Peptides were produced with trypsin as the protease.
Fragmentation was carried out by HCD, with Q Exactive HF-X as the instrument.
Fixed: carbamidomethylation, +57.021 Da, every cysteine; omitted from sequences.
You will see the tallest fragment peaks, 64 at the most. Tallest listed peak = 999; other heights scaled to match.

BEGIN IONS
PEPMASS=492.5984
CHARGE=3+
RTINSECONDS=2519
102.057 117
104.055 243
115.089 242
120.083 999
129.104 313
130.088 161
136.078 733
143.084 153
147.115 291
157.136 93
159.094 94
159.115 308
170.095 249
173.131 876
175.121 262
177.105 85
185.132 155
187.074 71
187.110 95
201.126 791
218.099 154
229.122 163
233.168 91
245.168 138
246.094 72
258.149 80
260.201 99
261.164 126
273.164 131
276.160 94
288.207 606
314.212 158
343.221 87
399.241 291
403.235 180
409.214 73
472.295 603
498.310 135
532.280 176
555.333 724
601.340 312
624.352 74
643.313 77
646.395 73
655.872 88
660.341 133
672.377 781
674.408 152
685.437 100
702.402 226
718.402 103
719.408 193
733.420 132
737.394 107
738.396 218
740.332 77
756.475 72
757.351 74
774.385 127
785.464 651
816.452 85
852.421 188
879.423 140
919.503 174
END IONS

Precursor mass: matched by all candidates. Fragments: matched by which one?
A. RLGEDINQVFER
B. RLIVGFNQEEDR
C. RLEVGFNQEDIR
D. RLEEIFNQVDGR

RLEVGFNQEDIR, option C.

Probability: 99%
Peak annotations:
175.121  y1
288.207  y2
403.235  y3
532.280  y4
660.341  y5
774.385  y6
399.241  b3
498.310  b4
555.333  b5
702.402  b6
816.452  b7
643.313  y5-NH3
757.351  y6-NH3
674.408  a6
738.396  p^2+
102.057  E immonium
120.083  F immonium